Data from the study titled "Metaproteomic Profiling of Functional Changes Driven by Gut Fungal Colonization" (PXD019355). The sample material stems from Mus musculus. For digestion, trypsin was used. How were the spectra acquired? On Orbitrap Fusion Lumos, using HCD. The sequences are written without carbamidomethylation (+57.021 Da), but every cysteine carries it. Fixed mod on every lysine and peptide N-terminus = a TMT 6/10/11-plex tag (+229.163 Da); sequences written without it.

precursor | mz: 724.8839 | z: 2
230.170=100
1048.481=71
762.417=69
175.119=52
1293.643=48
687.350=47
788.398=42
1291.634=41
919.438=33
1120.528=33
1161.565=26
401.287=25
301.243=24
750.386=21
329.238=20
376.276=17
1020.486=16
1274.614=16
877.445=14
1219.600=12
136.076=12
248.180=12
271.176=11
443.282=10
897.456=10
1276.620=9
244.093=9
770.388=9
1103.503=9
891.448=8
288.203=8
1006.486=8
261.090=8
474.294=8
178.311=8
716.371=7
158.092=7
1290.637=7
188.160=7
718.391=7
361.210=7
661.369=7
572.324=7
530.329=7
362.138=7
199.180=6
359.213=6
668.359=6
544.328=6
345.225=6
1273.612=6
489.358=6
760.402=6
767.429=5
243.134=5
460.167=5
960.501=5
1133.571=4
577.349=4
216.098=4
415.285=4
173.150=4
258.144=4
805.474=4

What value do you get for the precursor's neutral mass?
1447.753 Da, found by subtracting 1.00728 from the m/z and multiplying the difference by 2.

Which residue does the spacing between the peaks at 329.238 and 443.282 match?
It works out to 114.044, which fits asparagine (N) (residue mass 114.043).

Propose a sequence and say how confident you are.
VNEDTMELIR (prob. 0.99)

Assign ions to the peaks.
175.119: y1; 288.203: y2; 401.287: y3; 530.329: y4; 661.369: y5; 762.417: y6; 877.445: y7; 1006.486: y8; 1120.528: y9; 329.238: b1; 443.282: b2; 572.324: b3; 687.350: b4; 788.398: b5; 919.438: b6; 1048.481: b7; 1161.565: b8; 158.092: y1-17; 271.176: y2-17; 1103.503: y9-17; 770.388: b5-18; 301.243: a1; 415.285: a2; 544.328: a3; 760.402: a5; 891.448: a6; 1020.486: a7; 1133.571: a8; 716.371: p-17^2; 216.098: internal-NE-28; 243.134: internal-EL; 244.093: internal-NE; 261.090: internal-ME; 362.138: internal-TME; 460.167: internal-NEDT; 230.170: intact tag

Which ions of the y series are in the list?
y1, y2, y3, y4, y5, y6, y7, y8 and y9.

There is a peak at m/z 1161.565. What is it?
The identity of the m/z 1161.565 peak is b8: the first 8 residues (VNEDTMEL), charge 1+.